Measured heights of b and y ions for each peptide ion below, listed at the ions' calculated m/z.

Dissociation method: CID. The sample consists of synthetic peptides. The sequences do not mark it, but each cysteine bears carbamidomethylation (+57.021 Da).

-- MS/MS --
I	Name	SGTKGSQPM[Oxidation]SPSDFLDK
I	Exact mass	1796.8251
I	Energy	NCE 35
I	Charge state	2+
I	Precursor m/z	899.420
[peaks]
m/z:375.224 rel_int:3 id:y3; m/z:431.225 rel_int:3 id:b5; m/z:518.257 rel_int:6 id:b6; m/z:522.292 rel_int:37 id:y4
m/z:637.319 rel_int:3 id:y5; m/z:646.315 rel_int:54 id:b7; m/z:776.869 rel_int:17 id:y14++; m/z:821.404 rel_int:34 id:y7
m/z:826.367 rel_int:29 id:b16++; m/z:827.393 rel_int:14 id:y15++; m/z:855.904 rel_int:9 id:y16++; m/z:890.404 rel_int:74 id:b9
m/z:908.436 rel_int:11 id:y8; m/z:977.436 rel_int:14 id:b10; m/z:1055.471 rel_int:3 id:y9; m/z:1152.524 rel_int:100 id:y10
m/z:1276.547 rel_int:37 id:b13; m/z:1367.615 rel_int:6 id:y12; m/z:1423.616 rel_int:6 id:b14; m/z:1424.636 rel_int:31 id:y13
m/z:1536.700 rel_int:9 id:b15; m/z:1651.727 rel_int:9 id:b16

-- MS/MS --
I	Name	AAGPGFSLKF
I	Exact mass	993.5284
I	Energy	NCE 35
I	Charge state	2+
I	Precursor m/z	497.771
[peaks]
m/z:143.081 rel_int:2 id:b2; m/z:166.086 rel_int:18 id:y1; m/z:200.103 rel_int:4 id:b3; m/z:294.181 rel_int:17 id:y2
m/z:349.697 rel_int:1 id:y6++; m/z:354.177 rel_int:3 id:b5; m/z:398.224 rel_int:25 id:y7++; m/z:407.265 rel_int:4 id:y3
m/z:415.232 rel_int:7 id:b9++; m/z:426.734 rel_int:100 id:y8++; m/z:462.253 rel_int:11 id:y9++; m/z:501.246 rel_int:8 id:b6
m/z:588.278 rel_int:3 id:b7; m/z:641.366 rel_int:5 id:y5; m/z:698.387 rel_int:5 id:y6; m/z:701.362 rel_int:20 id:b8
m/z:795.440 rel_int:12 id:y7; m/z:829.457 rel_int:34 id:b9; m/z:852.461 rel_int:33 id:y8; m/z:923.499 rel_int:1 id:y9

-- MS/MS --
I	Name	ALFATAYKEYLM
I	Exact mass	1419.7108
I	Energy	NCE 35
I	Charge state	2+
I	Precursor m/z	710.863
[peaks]
m/z:263.142 rel_int:10 id:y2; m/z:332.197 rel_int:4 id:b3; m/z:403.234 rel_int:3 id:b4; m/z:426.206 rel_int:1 id:y3
m/z:498.263 rel_int:1 id:b9++; m/z:504.282 rel_int:4 id:b5; m/z:555.248 rel_int:3 id:y4; m/z:575.319 rel_int:17 id:b6
m/z:579.795 rel_int:12 id:b10++; m/z:618.802 rel_int:7 id:y10++; m/z:636.337 rel_int:46 id:b11++; m/z:675.344 rel_int:3 id:y11++
m/z:683.343 rel_int:100 id:y5; m/z:738.382 rel_int:9 id:b7; m/z:846.407 rel_int:22 id:y6; m/z:866.477 rel_int:3 id:b8
m/z:917.444 rel_int:10 id:y7; m/z:995.520 rel_int:9 id:b9; m/z:1018.491 rel_int:10 id:y8; m/z:1089.529 rel_int:4 id:y9
m/z:1158.583 rel_int:38 id:b10; m/z:1236.597 rel_int:2 id:y10; m/z:1271.667 rel_int:19 id:b11

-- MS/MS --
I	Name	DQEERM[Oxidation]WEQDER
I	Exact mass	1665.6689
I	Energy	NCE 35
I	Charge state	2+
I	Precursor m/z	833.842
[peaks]
m/z:304.162 rel_int:56 id:y2; m/z:547.247 rel_int:11 id:y4; m/z:583.256 rel_int:11 id:y8++; m/z:647.778 rel_int:17 id:y9++
m/z:776.328 rel_int:100 id:y11++; m/z:1120.436 rel_int:6 id:b8; m/z:1248.495 rel_int:11 id:b9; m/z:1363.522 rel_int:56 id:b10

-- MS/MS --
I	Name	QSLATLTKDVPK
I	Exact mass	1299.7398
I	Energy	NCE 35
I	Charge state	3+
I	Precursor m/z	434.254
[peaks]
m/z:244.166 rel_int:7 id:y2; m/z:293.682 rel_int:7 id:y5++; m/z:343.234 rel_int:22 id:y3; m/z:344.205 rel_int:15 id:y6++
m/z:400.747 rel_int:33 id:y7++; m/z:422.250 rel_int:100 id:b8++; m/z:451.271 rel_int:41 id:y8++; m/z:458.261 rel_int:7 id:y4
m/z:486.790 rel_int:44 id:y9++; m/z:543.332 rel_int:26 id:y10++; m/z:577.824 rel_int:15 id:b11++; m/z:586.356 rel_int:11 id:y5
m/z:687.404 rel_int:7 id:y6

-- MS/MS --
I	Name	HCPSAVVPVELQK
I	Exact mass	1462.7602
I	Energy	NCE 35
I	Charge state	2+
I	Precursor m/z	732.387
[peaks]
m/z:298.097 rel_int:32 id:b2; m/z:326.647 rel_int:1 id:b6++; m/z:388.255 rel_int:2 id:y3; m/z:517.298 rel_int:2 id:y4
m/z:553.219 rel_int:2 id:b5; m/z:652.287 rel_int:5 id:b6; m/z:663.858 rel_int:31 id:y12++; m/z:713.419 rel_int:24 id:y6
m/z:751.356 rel_int:15 id:b7; m/z:812.488 rel_int:9 id:y7; m/z:911.556 rel_int:6 id:y8; m/z:947.477 rel_int:2 id:b9
m/z:982.593 rel_int:3 id:y9; m/z:1069.625 rel_int:2 id:y10; m/z:1076.519 rel_int:4 id:b10; m/z:1166.678 rel_int:100 id:y11
m/z:1189.603 rel_int:3 id:b11; m/z:1317.662 rel_int:3 id:b12; m/z:1326.709 rel_int:2 id:y12

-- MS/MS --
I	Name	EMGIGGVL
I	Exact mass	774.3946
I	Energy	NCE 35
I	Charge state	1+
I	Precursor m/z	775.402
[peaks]
m/z:318.112 rel_int:2 id:b3; m/z:345.213 rel_int:3 id:y4; m/z:431.196 rel_int:6 id:b4; m/z:458.297 rel_int:5 id:y5
m/z:488.217 rel_int:4 id:b5; m/z:515.319 rel_int:20 id:y6; m/z:545.239 rel_int:7 id:b6; m/z:644.307 rel_int:100 id:b7
m/z:646.359 rel_int:1 id:y7

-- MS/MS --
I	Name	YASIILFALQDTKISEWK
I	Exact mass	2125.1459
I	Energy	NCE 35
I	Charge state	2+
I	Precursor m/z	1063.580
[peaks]
m/z:322.140 rel_int:2 id:b3; m/z:333.192 rel_int:23 id:y2; m/z:435.224 rel_int:6 id:b4; m/z:462.235 rel_int:7 id:y3
m/z:548.308 rel_int:10 id:b5; m/z:549.267 rel_int:40 id:y4; m/z:624.335 rel_int:2 id:y10++; m/z:659.854 rel_int:3 id:y11++
m/z:661.392 rel_int:7 id:b6; m/z:662.351 rel_int:30 id:y5; m/z:732.909 rel_int:5 id:b13++; m/z:733.388 rel_int:8 id:y12++
m/z:789.451 rel_int:2 id:b14++; m/z:790.446 rel_int:61 id:y6; m/z:808.460 rel_int:9 id:b7; m/z:846.472 rel_int:23 id:y14++
m/z:879.497 rel_int:17 id:b8; m/z:891.493 rel_int:57 id:y7; m/z:897.488 rel_int:5 id:b16++; m/z:903.014 rel_int:21 id:y15++
m/z:946.530 rel_int:34 id:y16++; m/z:982.049 rel_int:5 id:y17++; m/z:990.527 rel_int:15 id:b17++; m/z:992.582 rel_int:16 id:b9
m/z:1006.520 rel_int:65 id:y8; m/z:1120.640 rel_int:11 id:b10; m/z:1134.579 rel_int:60 id:y9; m/z:1235.667 rel_int:12 id:b11
m/z:1247.663 rel_int:89 id:y10; m/z:1318.700 rel_int:97 id:y11; m/z:1336.715 rel_int:7 id:b12; m/z:1464.810 rel_int:6 id:b13
m/z:1465.769 rel_int:100 id:y12; m/z:1577.894 rel_int:33 id:b14; m/z:1578.853 rel_int:90 id:y13; m/z:1664.926 rel_int:7 id:b15
m/z:1691.937 rel_int:16 id:y14; m/z:1793.968 rel_int:24 id:b16; m/z:1980.048 rel_int:2 id:b17

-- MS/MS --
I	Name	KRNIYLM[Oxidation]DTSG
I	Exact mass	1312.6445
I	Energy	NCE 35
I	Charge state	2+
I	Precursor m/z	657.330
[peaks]
m/z:264.119 rel_int:5 id:y3; m/z:285.203 rel_int:3 id:b2; m/z:379.146 rel_int:3 id:y4; m/z:394.742 rel_int:2 id:b6++
m/z:399.246 rel_int:4 id:b3; m/z:468.260 rel_int:13 id:b7++; m/z:512.330 rel_int:24 id:b4; m/z:526.181 rel_int:100 id:y5
m/z:576.298 rel_int:40 id:b9++; m/z:593.282 rel_int:4 id:y10++; m/z:619.814 rel_int:32 id:b10++; m/z:639.265 rel_int:29 id:y6
m/z:675.394 rel_int:29 id:b5; m/z:788.478 rel_int:39 id:b6; m/z:802.329 rel_int:6 id:y7; m/z:935.513 rel_int:17 id:b7
m/z:1029.456 rel_int:3 id:y9; m/z:1050.540 rel_int:18 id:b8; m/z:1151.588 rel_int:1 id:b9; m/z:1185.557 rel_int:7 id:y10

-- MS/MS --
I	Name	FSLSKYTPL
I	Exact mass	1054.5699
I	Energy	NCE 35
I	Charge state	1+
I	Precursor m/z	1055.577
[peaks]
m/z:435.224 rel_int:4 id:b4; m/z:563.319 rel_int:9 id:b5; m/z:621.361 rel_int:2 id:y5; m/z:708.393 rel_int:21 id:y6
m/z:726.382 rel_int:25 id:b6; m/z:827.430 rel_int:100 id:b7; m/z:924.483 rel_int:5 id:b8

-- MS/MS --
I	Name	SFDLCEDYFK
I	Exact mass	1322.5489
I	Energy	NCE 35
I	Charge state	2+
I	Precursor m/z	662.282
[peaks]
m/z:235.108 rel_int:16 id:b2; m/z:294.181 rel_int:7 id:y2; m/z:350.135 rel_int:44 id:b3; m/z:351.161 rel_int:4 id:y5++
m/z:431.176 rel_int:2 id:y6++; m/z:457.245 rel_int:10 id:y3; m/z:463.219 rel_int:14 id:b4; m/z:487.718 rel_int:1 id:y7++
m/z:545.232 rel_int:7 id:y8++; m/z:572.271 rel_int:13 id:y4; m/z:618.766 rel_int:5 id:y9++; m/z:623.249 rel_int:9 id:b5
m/z:701.314 rel_int:26 id:y5; m/z:752.292 rel_int:5 id:b6; m/z:861.345 rel_int:89 id:y6; m/z:867.319 rel_int:7 id:b7
m/z:974.429 rel_int:37 id:y7; m/z:1030.382 rel_int:7 id:b8; m/z:1089.456 rel_int:100 id:y8; m/z:1177.451 rel_int:9 id:b9